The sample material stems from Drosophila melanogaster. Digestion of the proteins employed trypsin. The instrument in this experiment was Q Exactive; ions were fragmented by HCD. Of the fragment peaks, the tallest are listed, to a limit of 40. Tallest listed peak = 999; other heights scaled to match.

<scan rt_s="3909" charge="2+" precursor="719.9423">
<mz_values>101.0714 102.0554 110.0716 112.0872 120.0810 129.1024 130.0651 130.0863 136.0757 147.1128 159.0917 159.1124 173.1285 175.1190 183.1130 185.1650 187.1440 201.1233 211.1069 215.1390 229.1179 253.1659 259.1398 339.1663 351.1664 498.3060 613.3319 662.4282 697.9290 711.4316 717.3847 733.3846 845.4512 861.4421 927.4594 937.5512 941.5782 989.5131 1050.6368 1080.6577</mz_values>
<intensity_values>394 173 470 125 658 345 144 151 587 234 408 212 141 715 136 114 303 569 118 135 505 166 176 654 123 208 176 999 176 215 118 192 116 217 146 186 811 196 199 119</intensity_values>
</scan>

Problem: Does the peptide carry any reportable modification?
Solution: No reportable modification.

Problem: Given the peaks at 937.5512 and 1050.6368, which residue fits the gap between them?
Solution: Subtraction gives 113.0856, which matches the residue mass of leucine or isoleucine (L/I) (113.0841).

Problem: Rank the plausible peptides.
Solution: DLLRPTQLIITR (confidence 99%)

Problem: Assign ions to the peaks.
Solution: 101.0714 imm Q; 112.0872 imm R-17; 175.1190 y1; 187.1440 int(IT-28); 201.1233 a2; 211.1069 b2-18; 215.1390 int(IT); 229.1179 b2; 259.1398 y2-17; 498.3060 b4; 662.4282 y11^2+; 711.4316 p-17^2+; 937.5512 b8; 941.5782 y8; 1050.6368 b9; 1080.6577 y9-17

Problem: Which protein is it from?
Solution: Regulator of chromosome condensation (Rcc1, P25171), residues 228 to 239.